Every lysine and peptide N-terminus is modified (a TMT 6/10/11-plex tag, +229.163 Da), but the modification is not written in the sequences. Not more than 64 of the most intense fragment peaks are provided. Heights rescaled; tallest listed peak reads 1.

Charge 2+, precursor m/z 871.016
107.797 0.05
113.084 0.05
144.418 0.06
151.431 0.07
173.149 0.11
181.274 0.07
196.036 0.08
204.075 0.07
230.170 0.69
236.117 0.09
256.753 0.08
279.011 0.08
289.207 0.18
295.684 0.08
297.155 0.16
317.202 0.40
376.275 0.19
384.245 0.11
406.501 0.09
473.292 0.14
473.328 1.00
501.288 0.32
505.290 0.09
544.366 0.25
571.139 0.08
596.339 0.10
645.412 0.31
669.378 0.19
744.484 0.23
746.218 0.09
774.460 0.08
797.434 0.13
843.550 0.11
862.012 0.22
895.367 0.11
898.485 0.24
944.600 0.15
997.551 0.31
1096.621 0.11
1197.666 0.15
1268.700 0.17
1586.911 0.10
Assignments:
y1 +K	376.275
y2 +P	473.328
y3 +A	544.366
y4 +T	645.412
y5 +V	744.484
y6 +V	843.550
y7 +T	944.600
b1 +S	317.202
b3 +PS	501.288
b5 +PA	669.378
b6 +Q	797.434
b7 +T	898.485
b8 +V	997.551
b9 +V	1096.621
b10 +T	1197.666
b11 +A	1268.700
a1	289.207
a3	473.292
precursor-18^2+	862.012
internal-PAQ	297.155
internal-PAQTVV	596.339
tag ion	230.170
Leading candidate: SPSPAQTVVTAPK - 0.99
Elemental formula: C72[13C]8H135N17[15N]2O23 | Calculated mass: 1740.0187 Da | Explained intensity: 78% | Species: Canis lupus | Precursor neutral mass: 1740.017 Da | Residues the ladder does not order: P2-S3, P4-A5

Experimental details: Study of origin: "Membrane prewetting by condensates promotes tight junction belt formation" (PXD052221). Taxonomy: Canis lupus familiaris. Sample details: strain: MDCK-II. The enzyme used for digestion was trypsin. Recorded on Orbitrap Fusion Lumos.